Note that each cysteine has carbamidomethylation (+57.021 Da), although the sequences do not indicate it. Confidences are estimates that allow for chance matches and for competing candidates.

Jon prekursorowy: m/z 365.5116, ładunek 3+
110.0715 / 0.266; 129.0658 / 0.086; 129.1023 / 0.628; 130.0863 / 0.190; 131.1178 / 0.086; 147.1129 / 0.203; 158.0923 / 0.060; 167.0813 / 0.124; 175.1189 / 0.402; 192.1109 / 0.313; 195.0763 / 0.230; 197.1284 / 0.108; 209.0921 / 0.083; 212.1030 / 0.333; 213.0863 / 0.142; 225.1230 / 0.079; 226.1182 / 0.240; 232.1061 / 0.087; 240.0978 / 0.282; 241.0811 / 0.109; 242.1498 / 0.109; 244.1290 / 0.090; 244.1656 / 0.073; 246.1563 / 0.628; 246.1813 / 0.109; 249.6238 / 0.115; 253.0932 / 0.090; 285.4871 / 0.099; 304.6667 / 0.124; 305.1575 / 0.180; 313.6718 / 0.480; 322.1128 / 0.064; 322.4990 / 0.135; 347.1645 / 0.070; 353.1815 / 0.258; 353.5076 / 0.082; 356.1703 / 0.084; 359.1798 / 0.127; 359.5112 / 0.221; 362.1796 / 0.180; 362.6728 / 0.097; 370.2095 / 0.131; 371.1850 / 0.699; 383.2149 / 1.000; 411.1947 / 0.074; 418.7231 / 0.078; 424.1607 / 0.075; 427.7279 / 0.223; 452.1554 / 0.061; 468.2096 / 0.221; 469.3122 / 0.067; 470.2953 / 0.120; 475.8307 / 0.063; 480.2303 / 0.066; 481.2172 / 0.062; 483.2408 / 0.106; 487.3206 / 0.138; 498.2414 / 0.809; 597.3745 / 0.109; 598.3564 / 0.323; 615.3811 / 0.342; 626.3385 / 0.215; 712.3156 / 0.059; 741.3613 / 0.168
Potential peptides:
#1 [-17.0265]-QELDKDHAR (confidence 99%)
Mods: cyclisation to pyroglutamate on the N-terminus
Formula: C45H71N15O17
Theoretical neutral mass: 1093.5152 Da
Mass error: -2.1 ppm
Share of listed intensity explained: 56%
Bonds covered: 7 of 8
Measured neutral mass: 1093.513 Da
Fragment assignments: 383.2149 is y3, 498.2414 is y4, 371.1850 is y6 2+, 246.1563 is y2, 313.6718 is y5 2+, 175.1189 is y1, 192.1109 is y3 2+, 110.0715 is imm. H, 427.7279 is y7 2+, 359.5112 is parent-H2O 3+, 626.3385 is y5, 305.1575 is y5-NH3 2+, 362.1796 is y6-H2O 2+, 741.3613 is y6, 213.0863 is a2, 304.6667 is y5-H2O 2+, 249.6238 is y4 2+, 241.0811 is b2, 483.2408 is y8-H2O 2+, 285.4871 is y7 3+, 362.6728 is y6-NH3 2+, 253.0932 is int DH, 244.1290 is int DK, 418.7231 is y7-H2O 2+, 480.2303 is y4-H2O, 481.2172 is y4-NH3, 158.0923 is y1-NH3, 712.3156 is b6

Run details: The specimen is from Homo sapiens. Which fragmentation method? HCD.